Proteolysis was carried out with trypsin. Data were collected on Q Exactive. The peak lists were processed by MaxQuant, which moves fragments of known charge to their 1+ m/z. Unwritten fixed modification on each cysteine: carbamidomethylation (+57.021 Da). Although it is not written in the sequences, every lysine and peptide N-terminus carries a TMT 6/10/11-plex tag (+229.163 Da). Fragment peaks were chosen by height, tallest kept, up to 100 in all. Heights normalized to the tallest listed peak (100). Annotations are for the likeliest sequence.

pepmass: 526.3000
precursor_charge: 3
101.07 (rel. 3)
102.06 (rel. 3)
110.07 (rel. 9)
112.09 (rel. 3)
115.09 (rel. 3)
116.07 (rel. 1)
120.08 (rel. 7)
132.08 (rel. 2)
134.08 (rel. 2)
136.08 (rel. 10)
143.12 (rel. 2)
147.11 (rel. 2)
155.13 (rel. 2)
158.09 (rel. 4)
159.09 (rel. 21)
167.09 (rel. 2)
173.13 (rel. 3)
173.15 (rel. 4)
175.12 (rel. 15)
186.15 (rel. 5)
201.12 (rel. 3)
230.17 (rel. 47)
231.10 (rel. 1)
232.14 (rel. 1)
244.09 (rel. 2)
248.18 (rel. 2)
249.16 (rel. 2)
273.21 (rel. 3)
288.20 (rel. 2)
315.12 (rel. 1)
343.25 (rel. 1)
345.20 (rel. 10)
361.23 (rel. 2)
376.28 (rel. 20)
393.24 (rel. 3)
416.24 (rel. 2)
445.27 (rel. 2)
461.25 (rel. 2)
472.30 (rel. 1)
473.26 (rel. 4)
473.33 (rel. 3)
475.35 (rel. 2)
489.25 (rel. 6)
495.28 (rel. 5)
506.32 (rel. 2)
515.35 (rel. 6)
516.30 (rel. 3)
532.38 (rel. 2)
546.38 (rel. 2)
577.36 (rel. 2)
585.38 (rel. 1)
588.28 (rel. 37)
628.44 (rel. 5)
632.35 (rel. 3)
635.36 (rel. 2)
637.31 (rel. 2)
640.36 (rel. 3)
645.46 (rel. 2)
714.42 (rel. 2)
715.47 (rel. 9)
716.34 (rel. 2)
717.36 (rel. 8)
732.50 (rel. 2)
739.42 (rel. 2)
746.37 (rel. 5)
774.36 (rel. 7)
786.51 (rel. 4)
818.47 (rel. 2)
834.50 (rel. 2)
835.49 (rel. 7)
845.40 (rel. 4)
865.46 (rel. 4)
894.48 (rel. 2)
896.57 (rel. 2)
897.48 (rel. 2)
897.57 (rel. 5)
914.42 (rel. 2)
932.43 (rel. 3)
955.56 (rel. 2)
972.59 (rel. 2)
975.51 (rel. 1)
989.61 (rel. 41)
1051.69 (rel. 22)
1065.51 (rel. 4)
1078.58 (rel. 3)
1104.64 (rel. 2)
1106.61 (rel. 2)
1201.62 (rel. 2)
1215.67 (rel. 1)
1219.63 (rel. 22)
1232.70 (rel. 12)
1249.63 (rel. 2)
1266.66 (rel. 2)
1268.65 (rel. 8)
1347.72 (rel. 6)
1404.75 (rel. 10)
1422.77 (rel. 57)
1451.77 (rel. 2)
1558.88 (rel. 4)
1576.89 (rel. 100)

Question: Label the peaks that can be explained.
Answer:
y1 +K: 376.28
y2 +R: 532.38
y3 +L: 645.46
y4 +S: 732.50
y6 +WA: 989.61
y7 +D: 1104.64
y8 +Q: 1232.70
b1 +D: 345.20
b2 +Q: 473.26
b3 +D: 588.28
b4 +W: 774.36
b5 +A: 845.40
b6 +S: 932.43
b8 +LR: 1201.62
y2-NH3: 515.35
y3-NH3: 628.44
y4-NH3: 715.47
y5-NH3: 786.51
y6-NH3: 972.59
y8-NH3: 1215.67
b6-H2O: 914.42
a2: 445.27
a4: 746.37
prec: 1576.89
immonium Q: 101.07
immonium R-NH3: 112.09
immonium W: 159.09
tag ion: 230.17

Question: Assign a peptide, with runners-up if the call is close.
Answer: DQDWASLRK
Probability correct: 0.99

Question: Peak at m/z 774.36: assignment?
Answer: m/z 774.36 represents b4, namely the first 4 residues (DQDW), charge 1+.

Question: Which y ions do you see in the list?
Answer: y1, y2, y3, y4, y6, y7 and y8.

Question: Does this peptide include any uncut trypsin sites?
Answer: 1, located after R8.